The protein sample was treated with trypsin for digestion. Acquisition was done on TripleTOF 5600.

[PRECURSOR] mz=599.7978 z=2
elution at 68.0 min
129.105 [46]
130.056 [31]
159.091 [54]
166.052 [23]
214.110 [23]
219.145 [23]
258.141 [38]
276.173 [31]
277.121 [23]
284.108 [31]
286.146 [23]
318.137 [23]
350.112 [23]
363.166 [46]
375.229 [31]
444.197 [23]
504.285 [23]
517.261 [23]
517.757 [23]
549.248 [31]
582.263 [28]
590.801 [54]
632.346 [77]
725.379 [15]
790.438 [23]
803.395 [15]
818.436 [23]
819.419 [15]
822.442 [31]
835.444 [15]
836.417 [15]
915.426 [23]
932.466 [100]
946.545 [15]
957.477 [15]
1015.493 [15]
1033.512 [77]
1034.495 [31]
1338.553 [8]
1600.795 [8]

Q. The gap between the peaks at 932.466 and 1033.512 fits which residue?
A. The step is 101.046; threonine (T) has residue mass 101.048 and matches it.

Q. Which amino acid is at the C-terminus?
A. Residue: phenylalanine (F).

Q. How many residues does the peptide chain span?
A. Its length is 10 residues.

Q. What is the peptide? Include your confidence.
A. KFVEGAWNTF 98%

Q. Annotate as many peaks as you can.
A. 159.091 is W immonium, 276.173 is b2, 363.166 is y3-H2O, 504.285 is b4, 517.261 is b9²⁺, 549.248 is y4-H2O, 590.801 is parent-H2O²⁺, 632.346 is b6, 932.466 is b8, 1015.493 is b9-H2O, 1033.512 is b9

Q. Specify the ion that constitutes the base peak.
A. m/z 932.466 corresponds to b8, i.e. the first 8 residues (KFVEGAWN), charge 1+.

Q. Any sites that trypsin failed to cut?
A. Missed cleavage count: 1; located after K1.

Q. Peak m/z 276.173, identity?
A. m/z 276.173, ion b2, the first 2 residues (KF), charge 1+.

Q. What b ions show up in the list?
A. b2, b4, b6, b8 and b9.